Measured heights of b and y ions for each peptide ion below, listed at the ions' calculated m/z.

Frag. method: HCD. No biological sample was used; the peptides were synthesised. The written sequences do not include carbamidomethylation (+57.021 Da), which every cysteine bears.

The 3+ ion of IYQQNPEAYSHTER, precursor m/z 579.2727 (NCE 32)
	545.2516	1.000 [y9^2+]
	1089.4960	0.700 [y9]
	629.3002	0.460 [y5]
	863.4006	0.460 [y7]
	792.3635	0.400 [y6]
	602.2731	0.280 [y10^2+]
	405.2133	0.270 [b3]
	277.1547	0.260 [b2]
	542.2681	0.220 [y4]
	1203.5389	0.210 [y10]
	175.1190	0.130 [y1]
	666.3044	0.130 [b11^2+]
	992.4432	0.130 [y8]
	432.2039	0.120 [y7^2+]
	811.8633	0.110 [y13^2+]
	730.3317	0.080 [y12^2+]
	496.7253	0.070 [y8^2+]
	304.1616	0.060 [y2]
	315.1537	0.060 [y5^2+]
	396.6854	0.060 [y6^2+]
	647.3148	0.060 [b5]
	1331.6014	0.050 [y11]
	271.6377	0.040 [y4^2+]
	533.2719	0.030 [b4]

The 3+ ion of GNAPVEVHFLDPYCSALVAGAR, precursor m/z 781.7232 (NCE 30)
	904.4669	1.000 [y9]
	744.4363	0.910 [y8]
	172.0717	0.810 [b2]
	473.2831	0.710 [y5]
	586.3671	0.610 [y6]
	1164.5830	0.560 [y11]
	374.2146	0.540 [y4]
	1051.0304	0.480 [y19^2+]
	657.4042	0.400 [y7]
	243.1088	0.280 [b3]
	303.1775	0.250 [y3]
	1179.5793	0.240 [b11]
	582.7952	0.220 [y11^2+]
	1067.5303	0.190 [y10]
	838.9143	0.180 [y15^2+]
	888.4485	0.170 [y16^2+]
	1279.6100	0.170 [y12]
	1392.6940	0.130 [y13]
	1064.5524	0.080 [b10]
	175.1190	0.070 [y1]

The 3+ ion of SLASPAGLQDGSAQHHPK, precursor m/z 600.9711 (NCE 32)
	721.8604	1.000 [y14^2+]
	201.1234	0.640 [b2]
	244.1656	0.340 [y2]
	800.8950	0.340 [y16^2+]
	765.3764	0.300 [y15^2+]
	272.1605	0.220 [b3]
	637.8154	0.220 [y12^2+]
	673.3340	0.190 [y13^2+]
	861.4326	0.190 [y8]
	976.4595	0.170 [y9]
	1104.5181	0.110 [y10]
	381.2245	0.100 [y3]
	359.1925	0.080 [b4]
	717.3791	0.060 [y6]
	1274.6237	0.060 [y12]
	147.1128	0.050 [y1]
	609.3047	0.050 [y11^2+]
	518.2834	0.040 [y4]
	552.7627	0.040 [y10^2+]
	431.2199	0.030 [y8^2+]
	646.3420	0.030 [y5]
	804.4111	0.030 [y7]
	1217.6022	0.030 [y11]
	1345.6608	0.030 [y13]

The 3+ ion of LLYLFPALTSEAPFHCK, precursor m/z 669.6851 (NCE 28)
	679.3321	1.000 [y12^2+]
	752.8663	0.650 [y13^2+]
	227.1754	0.480 [b2]
	890.9400	0.290 [y15^2+]
	688.3235	0.260 [y5]
	390.2387	0.240 [b3]
	1076.4829	0.190 [y9]
	1357.6569	0.170 [y12]
	809.4083	0.150 [y14^2+]
	975.4353	0.150 [y8]
	759.3607	0.100 [y6]
	307.1435	0.070 [y2]
	888.4033	0.070 [y7]
	147.1128	0.060 [y1]
	444.2024	0.060 [y3]
	947.4820	0.050 [y16^2+]
	1189.5670	0.050 [y10]
	595.2872	0.030 [y10^2+]
	1260.6041	0.030 [y11]
	503.3228	0.020 [b4]
	538.7451	0.020 [y9^2+]
	630.8057	0.020 [y11^2+]
	650.3912	0.020 [b5]

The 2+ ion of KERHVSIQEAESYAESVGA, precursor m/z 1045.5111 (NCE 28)
	972.4765	1.000 [b17^2+]
	922.9423	0.800 [b16^2+]
	879.4263	0.733 [b15^2+]
	814.9050	0.467 [b14^2+]
	1000.9872	0.467 [b18^2+]
	650.3733	0.200 [b5]
	779.3864	0.200 [b13^2+]
	850.4894	0.200 [b7]
	697.8548	0.133 [b12^2+]
	978.5479	0.133 [b8]
	1107.5906	0.133 [b9]
	1307.6703	0.133 [b11]
	654.3387	0.067 [b11^2+]
	1178.6277	0.067 [b10]

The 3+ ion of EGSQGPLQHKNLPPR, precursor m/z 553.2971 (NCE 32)
	628.8647	1.000 [y11^2+]
	600.3540	0.450 [y10^2+]
	369.2245	0.320 [y3]
	596.3515	0.230 [y5]
	861.5054	0.140 [y7]
	431.2563	0.130 [y7^2+]
	724.4464	0.100 [y6]
	482.3085	0.090 [y4]
	736.4100	0.080 [y13^2+]
	764.9208	0.070 [y14^2+]
	495.2856	0.060 [y8^2+]
	187.0713	0.050 [b2]
	551.8276	0.050 [y9^2+]
	175.1190	0.040 [y1]
	362.7269	0.040 [y6^2+]
	989.5639	0.040 [y8]
	272.1717	0.030 [y2]
	692.8940	0.030 [y12^2+]

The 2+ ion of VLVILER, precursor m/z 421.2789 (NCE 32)
	629.3981	1.000 [y5]
	530.3297	0.530 [y4]
	213.1598	0.410 [b2]
	417.2456	0.250 [y3]
	742.4822	0.220 [y6]
	175.1190	0.200 [y1]
	304.1616	0.050 [y2]
	312.2282	0.020 [b3]

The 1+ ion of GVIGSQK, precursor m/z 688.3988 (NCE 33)
	419.2249	1.000 [y4]
	532.3090	0.980 [y5]
	362.2034	0.470 [y3]
	275.1714	0.410 [y2]
	147.1128	0.280 [y1]
	414.2347	0.160 [b5]
	270.1812	0.150 [b3]
	327.2027	0.140 [b4]
	157.0972	0.070 [b2]
	542.2933	0.060 [b6]
	631.3774	0.040 [y6]

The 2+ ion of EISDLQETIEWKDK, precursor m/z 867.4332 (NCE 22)
	746.3699	1.000 [y12^2+]
	1048.5310	0.500 [y8]
	576.3140	0.385 [y4]
	1176.5895	0.385 [y9]
	919.4883	0.346 [y7]
	390.2347	0.308 [y3]
	262.1397	0.269 [y2]
	445.1929	0.269 [b4]
	705.3566	0.269 [y5]
	645.3405	0.231 [y10^2+]
	1158.5525	0.231 [b10]
	1491.7325	0.231 [y12]
	558.2770	0.192 [b5]
	1289.6736	0.192 [y10]
	243.1339	0.154 [b2]
	686.3356	0.154 [b6]
	702.8539	0.154 [y11^2+]
	147.1128	0.077 [y1]
	802.9119	0.077 [y13^2+]
	815.3781	0.077 [b7]
	818.4407	0.077 [y6]
	916.4258	0.077 [b8]
	1404.7006	0.077 [y11]